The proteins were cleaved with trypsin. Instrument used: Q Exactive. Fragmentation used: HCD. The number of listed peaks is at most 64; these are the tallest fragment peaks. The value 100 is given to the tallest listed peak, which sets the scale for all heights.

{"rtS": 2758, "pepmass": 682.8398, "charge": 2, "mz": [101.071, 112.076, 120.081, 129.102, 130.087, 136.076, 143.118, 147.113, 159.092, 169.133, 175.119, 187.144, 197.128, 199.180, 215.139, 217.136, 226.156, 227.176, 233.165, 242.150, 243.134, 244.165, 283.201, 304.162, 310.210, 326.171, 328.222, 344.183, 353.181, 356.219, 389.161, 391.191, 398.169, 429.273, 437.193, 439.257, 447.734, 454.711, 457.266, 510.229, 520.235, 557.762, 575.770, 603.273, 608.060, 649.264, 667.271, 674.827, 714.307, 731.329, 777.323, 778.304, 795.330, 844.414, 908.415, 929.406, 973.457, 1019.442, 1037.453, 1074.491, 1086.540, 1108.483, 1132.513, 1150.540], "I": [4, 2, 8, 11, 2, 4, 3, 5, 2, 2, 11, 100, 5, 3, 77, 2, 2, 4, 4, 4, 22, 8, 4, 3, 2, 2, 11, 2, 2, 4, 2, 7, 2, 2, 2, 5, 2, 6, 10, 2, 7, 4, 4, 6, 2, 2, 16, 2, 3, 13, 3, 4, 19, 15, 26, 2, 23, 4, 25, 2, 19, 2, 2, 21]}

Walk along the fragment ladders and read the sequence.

The precursor at m/z 682.8398 with charge 2+ has a neutral mass of 1363.665 Da.

The y ions, taken from the C-terminus, build up from water plus a proton (19.018):
y1 175.119: +156.101 = R
y2 304.162: +129.043 = E
y3 391.191: +87.029 = S
y4 520.235: +129.044 = E
y5 667.271: +147.036 = M(+15.99)
y6 795.330: +128.059 = Q
y7 908.415: +113.085 = L/I
y8 1037.453: +129.038 = E
y9 1150.540: +113.087 = L/I
From the last y ion to the whole peptide (MH+): 214.13 = a gap, perhaps L/I + T

b series, N-terminal end first, starting from the mass of a proton (1.007):
b2 215.139: +214.132 = a gap, perhaps L/I + T
b3 328.222: +113.083 = L/I
b4 457.266: +129.044 = E

Result: [gap 214.132]LELQM[+15.9949]ESER, incomplete where a mass is shown. Any L could be I.

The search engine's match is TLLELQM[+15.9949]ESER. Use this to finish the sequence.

TL weighs 214.132, for the gap of 214.132.
Whole peptide: calculated 1363.665 Da, measured 1363.665.

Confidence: secure
Marked peaks:
m/z 187.14: a2
m/z 215.14: b2
m/z 908.42: y7
m/z 1037.45: y8
m/z 973.46: y8-CH4SO
m/z 243.13: LE internal
m/z 1150.54: y9
m/z 1086.54: y9-CH4SO
m/z 795.33: y6
m/z 667.27: y5
m/z 844.41: y7-CH4SO
m/z 731.33: y6-CH4SO
m/z 328.22: b3
m/z 175.12: y1
m/z 457.27: b4
m/z 520.24: y4
m/z 391.19: y3
m/z 603.27: y5-CH4SO
m/z 454.71: y7++
m/z 439.26: b4-H2O
m/z 197.13: b2-H2O
m/z 356.22: LLE internal
m/z 242.15: LQ internal
m/z 778.30: y6-NH3
m/z 101.07: imm Q
m/z 1019.44: y8-H2O
m/z 227.18: LL internal
m/z 575.77: y9++
m/z 304.16: y2
m/z 777.32: y6-H2O
m/z 199.18: LL-CO internal
m/z 429.27: a4
m/z 398.17: y6++
m/z 649.26: y5-H2O
m/z 389.16: y6-H2O++
m/z 310.21: b3-H2O
m/z 510.23: y8-H2O++